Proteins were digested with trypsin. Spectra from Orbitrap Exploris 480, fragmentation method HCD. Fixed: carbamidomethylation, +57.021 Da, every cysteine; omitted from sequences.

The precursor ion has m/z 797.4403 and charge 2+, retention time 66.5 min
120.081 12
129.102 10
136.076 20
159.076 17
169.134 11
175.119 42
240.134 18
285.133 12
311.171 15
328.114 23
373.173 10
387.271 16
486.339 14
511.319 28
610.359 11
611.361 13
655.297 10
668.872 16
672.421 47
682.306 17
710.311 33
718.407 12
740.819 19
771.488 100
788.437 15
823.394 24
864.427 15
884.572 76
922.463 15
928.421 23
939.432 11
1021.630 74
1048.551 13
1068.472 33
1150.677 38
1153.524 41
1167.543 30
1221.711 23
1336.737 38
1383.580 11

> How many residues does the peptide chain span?
It has 14 residues.

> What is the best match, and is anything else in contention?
{"GTVDAEHIVWVLVR": "very strong"}

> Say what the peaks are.
ion	m/z
y(1)	175.119
y(3)	387.271
y(4)	486.339
y(5)	672.421
y(6)	771.488
y(7)	884.572
y(8)	1021.630
y(8)²⁺	511.319
y(9)	1150.677
y(10)	1221.711
y(10)²⁺	611.361
y(11)	1336.737
y(11)²⁺	668.872
y(12)²⁺	718.407
b(2)	159.076
b(4)	373.173
b(7)	710.311
b(8)	823.394
b(9)	922.463
b(3)-H2O	240.134
precursor-H2O²⁺	788.437
Further peaks fit a co-eluting peptide: FHPNVTQDEVIALSM(ox)IM(ox)TWK, charge 3, m/z 798.06; its peaks: b(2) 285.133, y(7) 928.421, b(8) 939.432, b(9) 1068.472, b(10) 1167.543